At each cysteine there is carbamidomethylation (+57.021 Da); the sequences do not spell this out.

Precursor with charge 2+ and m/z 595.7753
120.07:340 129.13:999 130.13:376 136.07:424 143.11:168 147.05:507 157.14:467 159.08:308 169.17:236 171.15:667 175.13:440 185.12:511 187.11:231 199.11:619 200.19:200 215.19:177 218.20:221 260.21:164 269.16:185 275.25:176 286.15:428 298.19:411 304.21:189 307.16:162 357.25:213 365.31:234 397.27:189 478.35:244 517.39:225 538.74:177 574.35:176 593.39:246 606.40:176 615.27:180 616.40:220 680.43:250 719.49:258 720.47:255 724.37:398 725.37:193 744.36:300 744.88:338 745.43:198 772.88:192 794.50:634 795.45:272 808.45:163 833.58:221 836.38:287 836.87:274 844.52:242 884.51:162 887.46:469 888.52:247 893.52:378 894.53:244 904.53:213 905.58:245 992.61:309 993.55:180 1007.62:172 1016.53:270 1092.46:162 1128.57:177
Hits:
  SSEYMDIFAK - 99%
Chemical formula: C53H79N11O18S
Precursor error: +3.0 ppm
Explained intensity: 34%
Bond coverage: 7 of 9
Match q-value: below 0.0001
Neutral mass: 1189.536 Da
Assigned peaks:
120.07 340 imm F
129.13 999 y1-H2O
130.13 376 none
136.07 424 imm Y
143.11 168 none
147.05 507 y1 or a2
157.14 467 b2-H2O
159.08 308 none
169.17 236 none
171.15 667 none
175.13 440 b2
185.12 511 none
187.11 231 none
199.11 619 none
200.19 200 none
215.19 177 none
218.20 221 y2
260.21 164 none
269.16 185 none
275.25 176 none
286.15 428 b3-H2O
298.19 411 none
304.21 189 b3
307.16 162 none
357.25 213 none
365.31 234 y3
397.27 189 none
478.35 244 y4
517.39 225 none
538.74 177 none
574.35 176 none
593.39 246 y5
606.40 176 none
615.27 180 none
616.40 220 none
680.43 250 none
719.49 258 none
720.47 255 none
724.37 398 y6
725.37 193 y6 13C
744.36 300 none
744.88 338 none
745.43 198 none
772.88 192 none
794.50 634 none
795.45 272 none
808.45 163 none
833.58 221 none
836.38 287 none
836.87 274 none
844.52 242 none
884.51 162 none
887.46 469 y7
888.52 247 y7 13C
893.52 378 none
894.53 244 none
904.53 213 none
905.58 245 none
992.61 309 none
993.55 180 none
1007.62 172 none
1016.53 270 y8
1092.46 162 none
1128.57 177 none

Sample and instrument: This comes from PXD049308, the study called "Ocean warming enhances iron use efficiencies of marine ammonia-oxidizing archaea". Taxon: Nitrosopumilus maritimus SCM1. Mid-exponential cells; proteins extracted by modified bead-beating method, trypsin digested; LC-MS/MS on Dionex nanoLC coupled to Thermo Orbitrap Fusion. Recorded for this sample: strain: SCM1; material: whole cells; medium: trace metal clean medium with 1 mM ammonia. Protein digestion was performed with trypsin. Instrument: Orbitrap Fusion. Expect fragment mass errors of up to 0.5 m/z.